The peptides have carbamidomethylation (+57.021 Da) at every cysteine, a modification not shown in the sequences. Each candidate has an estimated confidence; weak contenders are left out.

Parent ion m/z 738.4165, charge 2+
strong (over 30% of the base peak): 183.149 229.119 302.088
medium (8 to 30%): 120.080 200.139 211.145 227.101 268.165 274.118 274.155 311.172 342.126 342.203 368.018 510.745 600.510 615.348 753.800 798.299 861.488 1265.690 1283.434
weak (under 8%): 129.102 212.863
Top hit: PIGSFLFVGPTGVGK 0.90
PTMs: none | Calculated mass: 1474.8184 Da | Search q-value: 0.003 | Neutral mass: 1474.818 Da | Order not fixed by the main ion series: P1-I2, S4-L6, F7-V8, G9-K15
What each peak is: 1265.690 is y13 | 211.145 is b2 | 268.165 is b3 | 615.348 is b6 | 861.488 is b8 | 129.102 is y1-H2O | 183.149 is a2 | 120.080 is Imm-F

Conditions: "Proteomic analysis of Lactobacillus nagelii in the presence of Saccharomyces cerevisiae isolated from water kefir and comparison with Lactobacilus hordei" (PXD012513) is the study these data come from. Label-free proteomics of water kefir lactic acid bacteria (Lactobacillus nagelii and Lactobacillus hordei) grown alone or in co-culture with Saccharomyces cerevisiae, to predict metabolic exchange between bacteria and yeast. Cultures were grown in water kefir medium for 10 h in triplicate; this dataset holds a single-culture L. hordei run. Sample conditions: organism: Liquorilactobacillus hordei; strain: TMW 1.1822; material: whole culture cells; treatment: none (single culture); time: 10 hour; medium: water kefir medium. Enzyme used for proteolysis: trypsin. Instrument = Q Exactive HF; fragmentation = HCD.